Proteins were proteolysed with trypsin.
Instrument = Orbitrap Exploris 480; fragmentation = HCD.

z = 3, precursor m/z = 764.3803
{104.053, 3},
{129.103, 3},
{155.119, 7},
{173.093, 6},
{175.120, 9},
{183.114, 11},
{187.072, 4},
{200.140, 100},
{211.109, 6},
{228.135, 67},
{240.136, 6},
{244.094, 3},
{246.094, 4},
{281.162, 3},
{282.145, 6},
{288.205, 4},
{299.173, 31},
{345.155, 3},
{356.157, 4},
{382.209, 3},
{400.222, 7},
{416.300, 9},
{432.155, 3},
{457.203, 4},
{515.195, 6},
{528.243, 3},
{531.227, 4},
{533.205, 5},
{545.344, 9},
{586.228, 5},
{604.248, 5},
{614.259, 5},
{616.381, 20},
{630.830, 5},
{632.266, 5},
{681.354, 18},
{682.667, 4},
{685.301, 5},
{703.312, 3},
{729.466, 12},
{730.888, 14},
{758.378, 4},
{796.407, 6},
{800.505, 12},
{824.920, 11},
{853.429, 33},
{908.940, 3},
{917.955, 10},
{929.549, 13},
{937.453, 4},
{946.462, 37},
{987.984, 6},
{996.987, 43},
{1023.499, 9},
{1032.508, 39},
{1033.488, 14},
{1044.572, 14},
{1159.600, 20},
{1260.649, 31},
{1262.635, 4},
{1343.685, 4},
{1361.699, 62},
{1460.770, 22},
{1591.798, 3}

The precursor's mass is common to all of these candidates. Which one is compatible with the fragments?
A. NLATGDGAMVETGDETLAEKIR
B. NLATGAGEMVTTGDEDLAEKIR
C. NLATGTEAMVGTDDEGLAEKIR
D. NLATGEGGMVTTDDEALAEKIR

D; NLATGEGGMVTTDDEALAEKIR. b and y ion matches: 19 for A, 13 for B, 14 for C and 27 for D.

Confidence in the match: very high
Peak labels:
| m/z | ion |
|---|---|
| 104.053 | immonium M |
| 173.093 | int. AT |
| 175.120 | y1 |
| 187.072 | int. GE |
| 200.140 | a2 |
| 211.109 | b2-NH3 |
| 228.135 | b2 |
| 244.094 | int. GEG |
| 246.094 | int. GGM |
| 281.162 | b3-H2O |
| 282.145 | b3-NH3 |
| 288.205 | y2 |
| 299.173 | b3 |
| 382.209 | b4-H2O |
| 400.222 | b4 |
| 416.300 | y3 |
| 545.344 | y4 |
| 616.381 | y5 |
| 630.830 | y11 2+ |
| 681.354 | y12 2+ |
| 729.466 | y6 |
| 730.888 | y13 2+ |
| 758.378 | prec-H2O 3+ |
| 796.407 | y14 2+ |
| 800.505 | y7 |
| 824.920 | y15 2+ |
| 853.429 | y16 2+ |
| 908.940 | y17-H2O 2+ |
| 917.955 | y17 2+ |
| 929.549 | y8 |
| 937.453 | y18-H2O 2+ |
| 946.462 | y18 2+ |
| 987.984 | y19-H2O 2+ |
| 996.987 | y19 2+ |
| 1023.499 | y20-H2O 2+ |
| 1032.508 | y20 2+ |
| 1044.572 | y9 |
| 1159.600 | y10 |
| 1260.649 | y11 |
| 1343.685 | y12-H2O |
| 1361.699 | y12 |
| 1460.770 | y13 |
| 1591.798 | y14 |